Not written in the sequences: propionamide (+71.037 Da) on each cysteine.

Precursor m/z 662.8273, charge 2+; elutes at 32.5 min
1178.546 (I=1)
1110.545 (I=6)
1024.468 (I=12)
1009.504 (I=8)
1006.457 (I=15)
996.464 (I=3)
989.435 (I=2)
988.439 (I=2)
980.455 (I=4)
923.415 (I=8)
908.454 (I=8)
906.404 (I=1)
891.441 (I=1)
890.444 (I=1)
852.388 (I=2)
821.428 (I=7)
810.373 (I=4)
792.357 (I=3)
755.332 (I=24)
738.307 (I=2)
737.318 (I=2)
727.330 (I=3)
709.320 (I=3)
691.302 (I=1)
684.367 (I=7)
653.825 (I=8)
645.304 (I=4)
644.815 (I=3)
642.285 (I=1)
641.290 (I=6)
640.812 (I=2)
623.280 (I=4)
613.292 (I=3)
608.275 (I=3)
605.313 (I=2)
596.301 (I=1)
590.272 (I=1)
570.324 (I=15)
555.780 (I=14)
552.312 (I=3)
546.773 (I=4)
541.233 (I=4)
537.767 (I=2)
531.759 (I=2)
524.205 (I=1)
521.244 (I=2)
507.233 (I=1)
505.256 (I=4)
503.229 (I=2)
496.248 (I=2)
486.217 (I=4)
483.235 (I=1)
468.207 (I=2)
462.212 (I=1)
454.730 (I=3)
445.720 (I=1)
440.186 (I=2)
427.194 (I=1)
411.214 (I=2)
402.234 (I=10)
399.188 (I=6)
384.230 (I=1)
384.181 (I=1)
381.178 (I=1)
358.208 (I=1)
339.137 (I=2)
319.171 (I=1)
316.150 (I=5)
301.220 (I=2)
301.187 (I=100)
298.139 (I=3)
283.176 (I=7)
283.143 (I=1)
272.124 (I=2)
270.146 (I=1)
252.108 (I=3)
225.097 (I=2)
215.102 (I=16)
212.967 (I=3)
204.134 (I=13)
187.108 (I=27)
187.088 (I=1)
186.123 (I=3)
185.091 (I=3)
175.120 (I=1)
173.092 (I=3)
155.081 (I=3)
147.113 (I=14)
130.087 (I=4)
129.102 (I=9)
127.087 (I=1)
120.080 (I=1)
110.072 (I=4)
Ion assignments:
| m/z | ion |
|---|---|
| 110.072 | Imm-H |
| 127.087 | internal PG-CO |
| 129.102 | y1-H2O |
| 130.087 | y1-NH3 |
| 147.113 | y1 |
| 155.081 | internal PG |
| 173.092 | internal AT |
| 186.123 | y2-H2O |
| 187.108 | a2 |
| 204.134 | y2 |
| 215.102 | b2 |
| 225.097 | internal SH |
| 252.108 | internal HN |
| 270.146 | internal PAT |
| 283.176 | y3-H2O |
| 298.139 | b3-H2O |
| 301.187 | y3 |
| 316.150 | b3 |
| 399.188 | b4-H2O |
| 402.234 | y4 |
| 411.214 | y8^2 |
| 427.194 | internal TTSH |
| 440.186 | internal TSHN |
| 454.730 | y9^2 |
| 462.212 | b9^2 |
| 486.217 | b5-H2O |
| 496.248 | y10-H2O^2 |
| 505.256 | y10^2 |
| 546.773 | y11-H2O^2 |
| 552.312 | y6-H2O |
| 555.780 | y11^2 |
| 570.324 | y6 |
| 605.313 | y12^2 |
| 613.292 | a6 |
| 623.280 | b6-H2O |
| 641.290 | b6 |
| 653.825 | precursor-H2O^2 |
| 684.367 | y7 |
| 737.318 | b7-H2O |
| 738.307 | b7-NH3 |
| 755.332 | b7 |
| 821.428 | y8 |
| 852.388 | b8 |
| 890.444 | y9-H2O |
| 891.441 | y9-H2O isotope |
| 906.404 | b9-NH3 |
| 908.454 | y9 |
| 923.415 | b9 |
| 1006.457 | b10-H2O |
| 1009.504 | y10 |
| 1024.468 | b10 |
| 1110.545 | y11 |
| 1178.546 | b12 |
Proposed sequence: DVTTSHNPATPGK
P(correct): 99%
Mods: none
Formula: C55H89N17O21
Explained intensity: 84%
Bonds covered: 12 of 12
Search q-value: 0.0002
Source protein: D-3-phosphoglycerate dehydrogenase (PHGDH, A0A140T866)
Location: 477-489

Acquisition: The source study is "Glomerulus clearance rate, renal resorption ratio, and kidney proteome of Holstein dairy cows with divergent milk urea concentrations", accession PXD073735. Sample species: Bos taurus. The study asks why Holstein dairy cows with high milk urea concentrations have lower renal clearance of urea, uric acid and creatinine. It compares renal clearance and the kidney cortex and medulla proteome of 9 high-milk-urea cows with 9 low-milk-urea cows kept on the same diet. Experimental condition: strain: German Holstein; material: kidney cortex and medulla; medium: total mixed ration, 15% crude protein. The peptides come from proteins digested with trypsin. Acquisition was done on Q Exactive HF.